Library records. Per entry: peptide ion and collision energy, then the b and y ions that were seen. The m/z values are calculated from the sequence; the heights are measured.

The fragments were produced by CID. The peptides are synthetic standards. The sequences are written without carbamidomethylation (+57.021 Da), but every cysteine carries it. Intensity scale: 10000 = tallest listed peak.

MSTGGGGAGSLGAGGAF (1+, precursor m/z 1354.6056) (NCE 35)
479.225;714 <y6+>
592.309;1786 <y7+>
619.250;357 <b8+>
676.272;536 <b9+>
679.341;1428 <y8+>
736.362;3215 <y9+>
763.304;536 <b10+>
807.400;1608 <y10+>
864.421;2322 <y11+>
876.388;2322 <b11+>
921.442;2142 <y12+>
933.409;1071 <b12+>
978.464;1964 <y13+>
1004.447;3215 <b13+>
1035.485;5356 <y14+>
1061.468;2142 <b14+>
1118.490;4106 <b15+>
1136.533;5894 <y15+>
1189.527;10000 <b16+>
1223.565;893 <y16+>

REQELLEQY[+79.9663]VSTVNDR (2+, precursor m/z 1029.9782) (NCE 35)
404.189;1400 <y3+>
414.210;500 <b3+>
503.257;1700 <y4+>
513.764;200 <b8++>
517.221;200 <y8++>
543.252;3899 <b4+>
604.305;900 <y5+>
645.772;600 <y10++>
656.336;3701 <b5+>
684.813;600 <b10++>
691.337;4099 <y6+>
702.314;300 <y11++>
728.329;200 <b11++>
758.856;400 <y12++>
769.420;5000 <b6+>
778.853;300 <b12++>
790.405;2300 <y7+>
823.377;500 <y13++>
828.387;500 <b13++>
885.409;200 <b14++>
887.406;400 <y14++>
898.463;10000 <b7+>
942.922;400 <b15++>
1161.494;600 <y9+>
1269.551;2000 <b9+>
1290.536;800 <y10+>
1368.620;3999 <b10+>
1403.620;2800 <y11+>
1455.652;400 <b11+>
1516.704;2900 <y12+>
1556.699;500 <b12+>
1645.747;900 <y13+>
1655.768;1400 <b13+>
1769.811;1200 <b14+>
1884.838;6001 <b15+>
1902.848;400 <y15+>

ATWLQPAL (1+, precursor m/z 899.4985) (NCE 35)
300.192;700 <y3+>
359.171;1700 <b3+>
428.250;2100 <y4+>
472.255;4700 <b4+>
541.334;300 <y5+>
600.314;10000 <b5+>
697.367;700 <b6+>
727.414;600 <y6+>
768.404;4800 <b7+>